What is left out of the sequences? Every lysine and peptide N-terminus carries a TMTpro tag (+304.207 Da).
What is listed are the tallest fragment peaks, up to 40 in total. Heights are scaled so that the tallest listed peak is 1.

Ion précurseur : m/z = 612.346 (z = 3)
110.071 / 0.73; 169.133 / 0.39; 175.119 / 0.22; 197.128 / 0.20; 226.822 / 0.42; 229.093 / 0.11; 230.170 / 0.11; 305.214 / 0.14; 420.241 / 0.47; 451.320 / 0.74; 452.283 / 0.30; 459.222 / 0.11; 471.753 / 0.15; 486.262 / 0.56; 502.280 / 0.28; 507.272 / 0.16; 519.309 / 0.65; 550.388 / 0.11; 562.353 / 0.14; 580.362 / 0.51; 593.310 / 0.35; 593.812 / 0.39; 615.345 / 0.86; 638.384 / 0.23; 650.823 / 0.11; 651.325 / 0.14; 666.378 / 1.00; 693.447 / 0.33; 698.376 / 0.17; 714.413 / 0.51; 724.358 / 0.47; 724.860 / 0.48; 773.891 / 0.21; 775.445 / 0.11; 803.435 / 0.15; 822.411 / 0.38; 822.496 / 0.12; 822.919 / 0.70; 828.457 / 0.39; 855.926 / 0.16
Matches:
1. FYVNNAELEK - confident
Mods: only the fixed ones
Chemical formula: C72[13C]14H133N15[15N]4O24
Explained intensity: 29%
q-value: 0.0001
Protein: DUF4403 family protein (Bd2538, Q6MK73)
Observed mass: 1834.016 Da
Residues the ladder does not order: N5-A6
Marked peaks:
305.214 → intact tag
451.320 → y1
452.283 → b1
562.353 → y2-H2O
580.362 → y2
615.345 → b2
693.447 → y3
714.413 → b3
822.496 → y4
828.457 → b4

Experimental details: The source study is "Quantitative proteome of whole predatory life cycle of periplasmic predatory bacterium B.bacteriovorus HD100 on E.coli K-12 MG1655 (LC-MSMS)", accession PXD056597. Sample from Bdellovibrio bacteriovorus HD100. Conditions of this sample: strain: HD100 and K-12 MG1655; material: cell pellet; genotype: wild type; medium: Ca/HEPES buffer. The digest was prepared with trypsin. The instrument was Orbitrap Fusion Lumos.